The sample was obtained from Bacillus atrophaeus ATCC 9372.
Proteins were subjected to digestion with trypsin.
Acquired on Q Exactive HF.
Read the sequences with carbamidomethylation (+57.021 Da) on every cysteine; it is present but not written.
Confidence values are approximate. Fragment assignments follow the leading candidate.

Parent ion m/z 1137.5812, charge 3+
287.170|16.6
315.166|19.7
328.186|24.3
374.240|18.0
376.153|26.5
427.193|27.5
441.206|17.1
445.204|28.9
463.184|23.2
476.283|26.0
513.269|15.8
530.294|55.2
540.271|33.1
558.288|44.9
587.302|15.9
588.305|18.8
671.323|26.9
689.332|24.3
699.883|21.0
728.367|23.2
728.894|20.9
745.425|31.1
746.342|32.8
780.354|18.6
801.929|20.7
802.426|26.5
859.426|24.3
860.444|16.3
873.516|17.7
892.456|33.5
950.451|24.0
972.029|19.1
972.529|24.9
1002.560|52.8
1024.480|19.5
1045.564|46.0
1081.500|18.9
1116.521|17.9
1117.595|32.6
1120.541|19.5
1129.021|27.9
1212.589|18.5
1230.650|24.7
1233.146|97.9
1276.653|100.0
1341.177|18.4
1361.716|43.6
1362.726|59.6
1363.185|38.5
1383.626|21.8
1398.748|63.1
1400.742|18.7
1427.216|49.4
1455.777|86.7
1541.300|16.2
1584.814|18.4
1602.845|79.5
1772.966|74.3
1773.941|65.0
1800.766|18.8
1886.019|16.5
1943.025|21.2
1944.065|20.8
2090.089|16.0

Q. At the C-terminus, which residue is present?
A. The residue is lysine (K).

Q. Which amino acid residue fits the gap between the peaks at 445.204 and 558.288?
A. gap=113.084; residue=leucine or isoleucine (L/I); residue mass=113.084

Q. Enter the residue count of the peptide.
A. Residues: 35.

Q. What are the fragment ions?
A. 374.240 y4 | 745.425 y8 | 873.516 y9 | 1002.560 y10 | 1117.595 y11 | 1230.650 y12 | 1398.748 y14 | 699.883 y14^2+ | 1455.777 y15 | 1602.845 y16 | 801.929 y16^2+ | 1772.966 y18 | 1886.019 y19 | 1943.025 y20 | 972.029 y20^2+ | 2090.089 y21 | 1045.564 y21^2+ | 1233.146 y24^2+ | 1276.653 y25^2+ | 1361.716 y27^2+ | 1427.216 y28^2+ | 445.204 b6 | 558.288 b7 | 689.332 b8 | 746.342 b9 | 859.426 b10 | 1584.814 y16-H2O | 427.193 b6-H2O | 540.271 b7-H2O | 671.323 b8-H2O | 530.294 a7 | 315.166 int(EKG) | 376.153 int(PYD) | 463.184 int(SPYD) | 802.426 y16^2+ isotope | 972.529 y20^2+ isotope

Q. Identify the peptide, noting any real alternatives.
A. SGVSGGIMGISPYDFGIGIFGPALDEKGNSIAGVK
Conf.: 99%
Also possible: none close

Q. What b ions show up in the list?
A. b6, b7, b8, b9 and b10.

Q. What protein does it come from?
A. Glutaminase (glsA, A0ABM5LVY8), residues 261 to 295.